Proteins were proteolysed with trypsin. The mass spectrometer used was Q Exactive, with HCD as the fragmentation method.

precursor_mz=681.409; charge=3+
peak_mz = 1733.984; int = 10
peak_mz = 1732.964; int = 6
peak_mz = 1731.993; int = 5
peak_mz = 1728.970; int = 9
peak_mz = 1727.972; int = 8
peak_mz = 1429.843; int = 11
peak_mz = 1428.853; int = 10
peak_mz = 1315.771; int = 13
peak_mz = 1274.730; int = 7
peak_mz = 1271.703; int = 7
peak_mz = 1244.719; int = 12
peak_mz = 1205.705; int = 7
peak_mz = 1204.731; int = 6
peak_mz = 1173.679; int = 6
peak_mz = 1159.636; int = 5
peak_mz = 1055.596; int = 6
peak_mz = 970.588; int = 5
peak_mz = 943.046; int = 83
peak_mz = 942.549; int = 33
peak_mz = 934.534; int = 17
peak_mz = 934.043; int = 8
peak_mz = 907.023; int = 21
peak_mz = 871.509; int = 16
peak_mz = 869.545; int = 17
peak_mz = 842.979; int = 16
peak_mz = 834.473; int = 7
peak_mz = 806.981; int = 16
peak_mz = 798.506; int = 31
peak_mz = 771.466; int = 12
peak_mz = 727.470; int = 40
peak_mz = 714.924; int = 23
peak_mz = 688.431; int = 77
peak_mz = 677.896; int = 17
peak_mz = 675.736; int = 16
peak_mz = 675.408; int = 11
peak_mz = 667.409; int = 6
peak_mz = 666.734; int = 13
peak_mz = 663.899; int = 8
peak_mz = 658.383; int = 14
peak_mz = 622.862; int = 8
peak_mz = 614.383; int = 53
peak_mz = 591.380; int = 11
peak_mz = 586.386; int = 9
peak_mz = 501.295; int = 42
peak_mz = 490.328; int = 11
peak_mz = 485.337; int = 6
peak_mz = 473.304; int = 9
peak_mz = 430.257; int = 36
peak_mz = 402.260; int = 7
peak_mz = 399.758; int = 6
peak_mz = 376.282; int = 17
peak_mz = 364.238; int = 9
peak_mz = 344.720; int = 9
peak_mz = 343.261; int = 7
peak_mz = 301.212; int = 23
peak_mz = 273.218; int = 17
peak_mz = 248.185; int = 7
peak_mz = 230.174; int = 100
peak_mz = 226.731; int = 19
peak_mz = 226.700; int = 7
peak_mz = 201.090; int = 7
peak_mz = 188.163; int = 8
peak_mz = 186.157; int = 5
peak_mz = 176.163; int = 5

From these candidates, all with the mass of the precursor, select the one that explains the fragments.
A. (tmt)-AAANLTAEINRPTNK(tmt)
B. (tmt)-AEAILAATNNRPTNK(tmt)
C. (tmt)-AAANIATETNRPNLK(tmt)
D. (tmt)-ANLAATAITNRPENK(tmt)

Option B.

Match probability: 0.99
Peak annotations: 201.090 = int(EA), 230.174 = tag ion, 273.218 = a1, 301.212 = b1, 344.720 = y4 2+, 376.282 = y1, 402.260 = a2, 430.257 = b2, 473.304 = a3, 490.328 = y2, 501.295 = b3, 586.386 = a4, 591.380 = y3, 614.383 = b4, 622.862 = y9 2+, 658.383 = y10 2+, 675.408 = precursor-H2O 3+, 675.736 = precursor-NH3 3+, 677.896 = b11 2+, 688.431 = y4, 714.924 = y11 2+, 727.470 = b5, 771.466 = y12 2+, 798.506 = b6, 806.981 = y13 2+, 869.545 = b7, 871.509 = y14 2+, 970.588 = b8, 1055.596 = y7-NH3, 1173.679 = y8, 1244.719 = y9, 1315.771 = y10, 1428.853 = y11, 1429.843 = y11 isotope